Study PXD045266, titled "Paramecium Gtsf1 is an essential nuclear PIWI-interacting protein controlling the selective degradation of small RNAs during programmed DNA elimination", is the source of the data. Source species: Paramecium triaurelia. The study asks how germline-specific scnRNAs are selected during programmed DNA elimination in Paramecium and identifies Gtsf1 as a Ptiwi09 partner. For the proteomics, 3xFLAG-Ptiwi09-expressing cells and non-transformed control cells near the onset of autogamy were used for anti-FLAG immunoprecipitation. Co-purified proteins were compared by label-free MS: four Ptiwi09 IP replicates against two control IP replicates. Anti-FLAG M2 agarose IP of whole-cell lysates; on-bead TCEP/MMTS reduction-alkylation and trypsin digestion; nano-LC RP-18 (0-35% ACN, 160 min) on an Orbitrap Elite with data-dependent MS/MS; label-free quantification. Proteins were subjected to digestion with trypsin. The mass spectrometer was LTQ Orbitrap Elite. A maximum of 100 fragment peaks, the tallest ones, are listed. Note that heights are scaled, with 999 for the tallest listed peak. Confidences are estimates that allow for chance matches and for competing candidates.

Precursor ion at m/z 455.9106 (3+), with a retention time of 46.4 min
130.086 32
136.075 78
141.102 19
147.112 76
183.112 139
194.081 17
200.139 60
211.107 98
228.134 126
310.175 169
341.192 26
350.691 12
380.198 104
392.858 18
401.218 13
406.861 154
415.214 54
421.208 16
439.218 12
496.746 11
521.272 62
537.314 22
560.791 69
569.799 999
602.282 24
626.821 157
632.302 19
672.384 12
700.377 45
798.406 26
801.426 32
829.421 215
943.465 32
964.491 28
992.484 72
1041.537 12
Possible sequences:
* LNPSRPVYQ[Deamidated]YK 0.99
Formula: C63H96N16O18; Calculated mass: 1364.7089 Da; Precursor mass error: +0.8 ppm; Cleavages seen: 8 of 10; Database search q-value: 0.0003
Peaks accounted for:
  147.112 y1
  310.175 y2
  439.218 y3
  602.282 y4
  798.406 y6
  1041.537 y8
  521.272 y8(2+)
  569.799 y9(2+)
  626.821 y10(2+)
  228.134 b2
  130.086 y1-17
  421.208 y3-18
  560.791 y9-18(2+)
  211.107 b2-17
  200.139 a2
  341.192 internal-PSR
  537.314 internal-PSRPV
  700.377 internal-PSRPVY
  136.075 imm Y